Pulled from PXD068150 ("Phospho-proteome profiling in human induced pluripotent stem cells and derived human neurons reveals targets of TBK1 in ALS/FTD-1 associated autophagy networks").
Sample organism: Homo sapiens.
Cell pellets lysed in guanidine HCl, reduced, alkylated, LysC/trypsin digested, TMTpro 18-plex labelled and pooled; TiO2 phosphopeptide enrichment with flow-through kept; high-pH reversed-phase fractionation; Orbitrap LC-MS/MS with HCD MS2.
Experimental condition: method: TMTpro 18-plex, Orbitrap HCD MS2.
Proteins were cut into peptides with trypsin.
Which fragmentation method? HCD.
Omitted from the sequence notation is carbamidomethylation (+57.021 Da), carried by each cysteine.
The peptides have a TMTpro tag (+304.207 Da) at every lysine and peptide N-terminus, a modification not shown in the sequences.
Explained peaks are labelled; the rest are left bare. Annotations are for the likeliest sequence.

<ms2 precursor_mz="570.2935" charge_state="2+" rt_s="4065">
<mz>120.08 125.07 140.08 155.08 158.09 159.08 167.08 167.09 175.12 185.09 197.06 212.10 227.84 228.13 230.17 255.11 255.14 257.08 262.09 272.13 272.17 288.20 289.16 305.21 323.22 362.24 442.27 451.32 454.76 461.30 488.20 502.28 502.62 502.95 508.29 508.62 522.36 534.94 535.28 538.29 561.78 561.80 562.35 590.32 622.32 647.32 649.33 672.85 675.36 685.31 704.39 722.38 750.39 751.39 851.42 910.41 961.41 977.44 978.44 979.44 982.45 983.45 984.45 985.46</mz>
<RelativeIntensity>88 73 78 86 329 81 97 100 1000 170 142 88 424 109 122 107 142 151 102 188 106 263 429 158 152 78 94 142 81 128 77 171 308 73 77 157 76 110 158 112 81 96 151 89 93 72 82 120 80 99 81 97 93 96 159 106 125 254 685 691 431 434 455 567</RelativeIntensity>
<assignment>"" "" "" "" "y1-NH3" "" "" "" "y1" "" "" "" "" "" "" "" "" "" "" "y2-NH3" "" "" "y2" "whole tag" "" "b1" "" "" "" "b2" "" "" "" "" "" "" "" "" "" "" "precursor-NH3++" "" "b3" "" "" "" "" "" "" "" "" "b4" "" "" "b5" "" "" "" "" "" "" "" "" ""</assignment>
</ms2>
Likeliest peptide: GVTCENR
Confidence in the match: confident, 99%
Formula: C39[13C]7H79N13[15N]2O16S
Calculated mass: 1138.5725 Da
Error: -0.1 ppm
Share of listed intensity explained: 24%
Bond coverage: 6 of 6
Organism: Homo sapiens